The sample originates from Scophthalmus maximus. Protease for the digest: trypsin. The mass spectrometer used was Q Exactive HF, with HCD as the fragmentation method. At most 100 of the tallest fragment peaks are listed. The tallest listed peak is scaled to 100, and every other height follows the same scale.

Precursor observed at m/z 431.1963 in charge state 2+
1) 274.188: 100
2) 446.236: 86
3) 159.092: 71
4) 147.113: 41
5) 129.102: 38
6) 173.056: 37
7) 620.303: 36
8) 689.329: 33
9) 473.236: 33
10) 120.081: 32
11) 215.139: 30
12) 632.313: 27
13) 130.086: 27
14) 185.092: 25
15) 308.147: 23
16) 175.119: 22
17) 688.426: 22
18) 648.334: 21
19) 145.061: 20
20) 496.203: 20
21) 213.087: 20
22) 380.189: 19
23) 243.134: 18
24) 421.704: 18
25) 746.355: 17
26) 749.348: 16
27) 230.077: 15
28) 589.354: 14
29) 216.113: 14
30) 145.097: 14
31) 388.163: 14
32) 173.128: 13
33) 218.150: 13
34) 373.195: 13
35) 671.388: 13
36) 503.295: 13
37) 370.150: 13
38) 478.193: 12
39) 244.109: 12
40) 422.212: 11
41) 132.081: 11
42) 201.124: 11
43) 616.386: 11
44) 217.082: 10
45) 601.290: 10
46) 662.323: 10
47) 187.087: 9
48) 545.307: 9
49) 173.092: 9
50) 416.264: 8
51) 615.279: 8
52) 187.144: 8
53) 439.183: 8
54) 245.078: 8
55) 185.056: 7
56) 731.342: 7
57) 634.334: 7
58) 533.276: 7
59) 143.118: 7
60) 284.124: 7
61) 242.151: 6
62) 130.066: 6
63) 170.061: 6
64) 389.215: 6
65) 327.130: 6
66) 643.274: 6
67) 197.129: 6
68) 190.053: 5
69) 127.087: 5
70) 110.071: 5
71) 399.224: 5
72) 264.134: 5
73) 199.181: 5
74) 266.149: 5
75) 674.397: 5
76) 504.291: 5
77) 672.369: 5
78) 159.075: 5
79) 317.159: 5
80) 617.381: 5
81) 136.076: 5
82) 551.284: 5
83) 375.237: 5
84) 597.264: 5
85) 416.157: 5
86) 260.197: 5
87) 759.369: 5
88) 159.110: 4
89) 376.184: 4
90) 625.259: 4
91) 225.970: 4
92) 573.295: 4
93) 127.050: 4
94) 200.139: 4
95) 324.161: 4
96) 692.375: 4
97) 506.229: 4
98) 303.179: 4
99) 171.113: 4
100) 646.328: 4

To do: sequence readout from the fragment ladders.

Precursor: m/z 431.1963; charge: 2+; neutral mass: 860.378 Da.

Reading the y ions from the C-terminus, with water plus a proton (19.018) as the start:
y1 175.119: +156.101 = R
y2 274.188: +99.069 = V
y3 389.215: +115.027 = D
y4 446.236: +57.021 = G
y5 632.313: +186.077 = W
y 746.355: +114.042 = a gap consistent with N, or G + G
From: last y ion; to: whole peptide (MH+); difference: 115.03 = a gap consistent with D

Start at 1.007 (a proton) and follow the b series from the N-terminus:
b2 173.056: +172.049 = a gap that may be D + G (this step gives no order)
b3 230.077: +57.021 = G
b4 416.157: +186.080 = W

Given the precursor mass, the b ion at 173.056 and the y ion at 746.355 break bonds that are 57.02 apart: G

These steps get as far as [gap 115.03]GGWGDVR, leaving the gaps open.

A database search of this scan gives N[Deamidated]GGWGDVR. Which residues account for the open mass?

115.03 = N[Deamidated] (calculated 115.027)
Whole peptide: calculated 860.378 Da, measured 860.378.

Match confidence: near certain, 99%
Interpreted peaks:
m/z 145.061: a2+
m/z 159.092: immonium W
m/z 173.056: b2+
m/z 175.119: y1+
m/z 230.077: b3+
m/z 274.188: y2+
m/z 308.147: y5-NH3++
m/z 388.163: a4+
m/z 389.215: y3+
m/z 416.157: b4+
m/z 446.236: y4+
m/z 632.313: y5+
m/z 746.355: y7+